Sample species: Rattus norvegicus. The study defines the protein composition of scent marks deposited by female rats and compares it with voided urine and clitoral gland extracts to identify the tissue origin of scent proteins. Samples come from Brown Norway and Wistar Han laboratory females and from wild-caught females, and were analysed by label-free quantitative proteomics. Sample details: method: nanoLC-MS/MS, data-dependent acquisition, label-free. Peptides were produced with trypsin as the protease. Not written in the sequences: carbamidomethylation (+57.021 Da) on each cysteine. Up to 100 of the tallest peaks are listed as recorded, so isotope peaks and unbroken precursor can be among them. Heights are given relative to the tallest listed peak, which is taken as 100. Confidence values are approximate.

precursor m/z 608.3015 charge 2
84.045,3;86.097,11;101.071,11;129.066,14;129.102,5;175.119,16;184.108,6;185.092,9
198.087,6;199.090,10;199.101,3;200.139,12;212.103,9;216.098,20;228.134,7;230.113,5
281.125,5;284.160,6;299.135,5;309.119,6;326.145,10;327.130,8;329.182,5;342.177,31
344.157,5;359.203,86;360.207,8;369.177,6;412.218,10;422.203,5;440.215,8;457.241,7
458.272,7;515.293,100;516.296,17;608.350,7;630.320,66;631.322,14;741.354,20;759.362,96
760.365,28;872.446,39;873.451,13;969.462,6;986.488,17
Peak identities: {"175.119": "y1 +R", "359.203": "y3 +PS", "458.272": "y4 +V", "515.293": "y5 +G", "630.320": "y6 +D", "759.362": "y7 +E", "872.446": "y8 +L", "986.488": "y9 +N", "129.066": "b2 +GA", "230.113": "b3 +T", "344.157": "b4 +N", "457.241": "b5 +L", "342.177": "y3-NH3", "741.354": "y7-H2O", "969.462": "y9-NH3", "212.103": "b3-H2O", "326.145": "b4-H2O", "327.130": "b4-NH3", "440.215": "b5-NH3", "101.071": "a2", "185.092": "internal-PS", "198.087": "internal-TN-H2O", "200.139": "internal-NL-CO", "216.098": "internal-TN", "228.134": "internal-NL", "284.160": "internal-VPS", "329.182": "internal-TNL", "369.177": "internal-DGVP", "84.045": "Imm-E-H2O", "86.097": "Imm-L/I", "360.207": "y3 iso1", "516.296": "y5 iso1", "631.322": "y6 iso1", "760.365": "y7 iso1", "873.451": "y8 iso1"}
Interpretation: GATNLEDGVPSR
Probability: 99%
Formula: C49H82N16O20 | Calculated monoisotopic mass: 1214.5891 Da | Explained intensity: 92% | Peptide ends: one end was not made by the enzyme